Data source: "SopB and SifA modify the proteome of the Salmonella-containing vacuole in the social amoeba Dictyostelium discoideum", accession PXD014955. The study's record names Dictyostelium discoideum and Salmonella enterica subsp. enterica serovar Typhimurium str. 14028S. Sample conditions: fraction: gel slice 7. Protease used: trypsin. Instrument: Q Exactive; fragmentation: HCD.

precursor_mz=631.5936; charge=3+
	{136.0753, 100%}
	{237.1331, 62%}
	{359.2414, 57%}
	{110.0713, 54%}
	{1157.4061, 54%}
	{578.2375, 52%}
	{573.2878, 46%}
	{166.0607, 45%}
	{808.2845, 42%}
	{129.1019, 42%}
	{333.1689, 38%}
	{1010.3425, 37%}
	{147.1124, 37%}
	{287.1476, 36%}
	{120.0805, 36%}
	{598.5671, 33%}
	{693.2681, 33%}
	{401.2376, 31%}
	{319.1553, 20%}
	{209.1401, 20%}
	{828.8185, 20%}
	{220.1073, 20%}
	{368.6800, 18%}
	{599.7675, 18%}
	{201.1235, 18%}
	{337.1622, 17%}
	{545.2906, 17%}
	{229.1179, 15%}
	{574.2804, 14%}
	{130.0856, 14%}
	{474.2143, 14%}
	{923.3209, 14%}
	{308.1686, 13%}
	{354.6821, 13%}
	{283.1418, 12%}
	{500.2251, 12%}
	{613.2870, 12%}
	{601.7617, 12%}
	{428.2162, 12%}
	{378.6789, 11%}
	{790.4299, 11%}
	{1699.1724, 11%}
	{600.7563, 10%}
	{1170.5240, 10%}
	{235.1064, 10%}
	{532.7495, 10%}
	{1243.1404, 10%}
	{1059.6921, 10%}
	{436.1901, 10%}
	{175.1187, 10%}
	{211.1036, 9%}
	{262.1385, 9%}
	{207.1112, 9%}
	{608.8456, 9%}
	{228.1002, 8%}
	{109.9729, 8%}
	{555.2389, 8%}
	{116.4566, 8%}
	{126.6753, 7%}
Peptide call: VHAQHYFSDDN[+0.9840]GSDGDK (very strong)
Molecular formula: C79H109N23O32 | Precursor mass error: -1.0 ppm | Intensity explained: 65%
Assignments:
- imm H, 110.0713
- imm F, 120.0805
- y(1)-H2O, 129.1019
- y(1)-NH3, 130.0856
- imm Y, 136.0753
- y(1), 147.1124
- FS-CO internal, 207.1112
- a(2), 209.1401
- FS internal, 235.1064
- b(2), 237.1331
- y(2), 262.1385
- b(5)++, 287.1476
- b(3), 308.1686
- y(3), 319.1553
- HAQ internal, 337.1622
- b(6)++, 368.6800
- HAQH internal, 474.2143
- AQHY internal, 500.2251
- a(5), 545.2906
- b(5), 573.2878
- y(6), 578.2375
- y(16)+++, 598.5671
- b(10)++, 600.7563
- y(7), 693.2681
- y(8), 808.2845
- y(15)++, 828.8185
- y(9), 923.3209
- y(10), 1010.3425
- y(11), 1157.4061